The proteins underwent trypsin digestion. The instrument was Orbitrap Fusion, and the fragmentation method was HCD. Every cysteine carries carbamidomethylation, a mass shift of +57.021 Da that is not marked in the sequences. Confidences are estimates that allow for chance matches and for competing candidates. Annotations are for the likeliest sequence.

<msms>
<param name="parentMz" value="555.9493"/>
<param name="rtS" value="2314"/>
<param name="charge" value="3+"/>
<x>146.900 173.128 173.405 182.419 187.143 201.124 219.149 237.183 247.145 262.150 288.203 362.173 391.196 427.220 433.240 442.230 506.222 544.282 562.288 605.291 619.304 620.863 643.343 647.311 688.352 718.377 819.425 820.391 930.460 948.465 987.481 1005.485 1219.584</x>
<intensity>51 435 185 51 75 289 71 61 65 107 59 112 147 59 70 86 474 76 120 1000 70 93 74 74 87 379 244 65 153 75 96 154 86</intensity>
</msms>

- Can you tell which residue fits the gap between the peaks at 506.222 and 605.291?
  Here the gap is 99.069, a match for valine (V) with its residue mass of 99.068.

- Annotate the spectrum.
  262.150: y2 +SR, 391.196: y3 +E, 506.222: y4 +D, 605.291: y5 +V, 819.425: y7 +TL, 1005.485: y9 +GE, 1219.584: y11 +DV, 201.124: b2 +TV, 562.288: b5 +VFD, 718.377: b7 +VG, 948.465: b9 +ET, 987.481: y9-18, 544.282: b5-18, 643.343: b6-18, 930.460: b9-18, 173.128: a2, 219.149: internal VF-28, 247.145: internal VF, 362.173: internal VFD

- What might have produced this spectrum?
  TVVFDVGETLVDESR
Confidence in the match: secure

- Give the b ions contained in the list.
  b2, b5, b7 and b9.

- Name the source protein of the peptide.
  Phosphatase (FEAC_25450, A0A0D8FR15), residues 14 to 28.

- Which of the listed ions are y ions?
  y2, y3, y4, y5, y7, y9 and y11.

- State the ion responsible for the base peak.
  The peak at m/z 605.291 comes from y5, that is, the last 5 residues (VDESR), charge 1+.